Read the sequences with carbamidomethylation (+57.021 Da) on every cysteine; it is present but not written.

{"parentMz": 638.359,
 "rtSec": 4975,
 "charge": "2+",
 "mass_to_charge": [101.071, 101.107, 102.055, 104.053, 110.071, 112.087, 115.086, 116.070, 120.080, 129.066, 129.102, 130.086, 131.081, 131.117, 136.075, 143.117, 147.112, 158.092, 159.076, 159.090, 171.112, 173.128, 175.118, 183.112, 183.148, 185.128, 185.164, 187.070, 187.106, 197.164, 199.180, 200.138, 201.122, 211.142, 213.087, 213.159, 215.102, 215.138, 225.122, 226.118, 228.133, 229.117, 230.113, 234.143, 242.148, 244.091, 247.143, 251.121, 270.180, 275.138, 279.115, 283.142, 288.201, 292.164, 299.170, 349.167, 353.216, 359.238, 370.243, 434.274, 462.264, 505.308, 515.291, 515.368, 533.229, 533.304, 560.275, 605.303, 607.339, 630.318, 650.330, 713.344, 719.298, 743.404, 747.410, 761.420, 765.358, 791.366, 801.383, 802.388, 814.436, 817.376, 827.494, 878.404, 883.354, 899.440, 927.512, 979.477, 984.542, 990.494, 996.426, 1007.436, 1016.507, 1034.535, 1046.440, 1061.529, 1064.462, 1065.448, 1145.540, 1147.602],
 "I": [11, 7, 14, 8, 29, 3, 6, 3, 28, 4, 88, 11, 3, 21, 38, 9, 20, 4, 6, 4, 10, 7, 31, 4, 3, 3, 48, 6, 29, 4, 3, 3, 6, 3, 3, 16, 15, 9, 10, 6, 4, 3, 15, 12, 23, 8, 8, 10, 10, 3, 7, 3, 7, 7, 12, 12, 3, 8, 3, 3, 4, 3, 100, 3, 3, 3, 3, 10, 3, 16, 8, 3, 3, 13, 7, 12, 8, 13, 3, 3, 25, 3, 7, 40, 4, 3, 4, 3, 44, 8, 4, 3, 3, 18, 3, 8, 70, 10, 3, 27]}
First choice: KYGLALDPVSGR
Conf.: almost certain
Mods: none
Chemical formula: C57H94N16O17
Theoretical neutral mass: 1274.6983 Da
Bonds covered: 8 of 11
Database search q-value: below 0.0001
Species: Mus musculus
Precursor neutral mass: 1274.703 Da
Order not fixed by the main ion series: P8-G11
What each peak is:
a1	101.11
Imm-R-NH3	112.09
Imm-Y	136.08
y1-NH3	158.09
y1	175.12
internal GLA	242.15
b2-NH3	275.14
b2	292.16
a4	434.27
b4	462.26
a5	505.31
y5	515.29
b5	533.30
y6	630.32
y7	743.40
b7	761.42
y8	814.44
y9	927.51
y10	984.54
y11	1147.60

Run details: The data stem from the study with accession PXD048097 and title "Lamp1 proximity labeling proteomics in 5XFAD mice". The biological material was derived from Mus musculus. Sample conditions: treatment: proximity labeling with Lamp1 bait. Proteins were cut into peptides with trypsin. Instrument: Q Exactive; fragmentation: HCD.